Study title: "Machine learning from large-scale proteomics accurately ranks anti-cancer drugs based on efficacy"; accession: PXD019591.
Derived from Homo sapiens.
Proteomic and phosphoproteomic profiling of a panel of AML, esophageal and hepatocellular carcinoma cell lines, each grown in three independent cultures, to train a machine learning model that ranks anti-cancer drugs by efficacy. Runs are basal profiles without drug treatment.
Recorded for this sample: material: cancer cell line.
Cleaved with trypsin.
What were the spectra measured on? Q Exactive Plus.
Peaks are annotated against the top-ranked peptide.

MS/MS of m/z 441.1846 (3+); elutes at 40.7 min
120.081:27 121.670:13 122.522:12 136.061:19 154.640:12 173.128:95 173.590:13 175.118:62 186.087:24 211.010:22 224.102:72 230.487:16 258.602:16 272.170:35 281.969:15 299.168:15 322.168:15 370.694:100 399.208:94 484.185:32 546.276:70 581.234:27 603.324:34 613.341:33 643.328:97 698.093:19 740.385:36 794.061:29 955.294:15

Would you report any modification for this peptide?
The answer is yes: phosphorylation on S1.

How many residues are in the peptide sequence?
Number of residues: 11.

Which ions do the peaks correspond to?
175.118 -> y(1), 399.208 -> y(3), 546.276 -> y(4), 643.328 -> y(5), 322.168 -> y(5)++, 740.385 -> y(6), 370.694 -> y(6)++, 224.102 -> b(3)-H3PO4, 484.185 -> b(5)-H3PO4, 581.234 -> b(6)-H3PO4, 120.081 -> imm. F

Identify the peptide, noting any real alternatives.
S[Phospho]PGMEPPFSHR
Certainty: very strong, 99%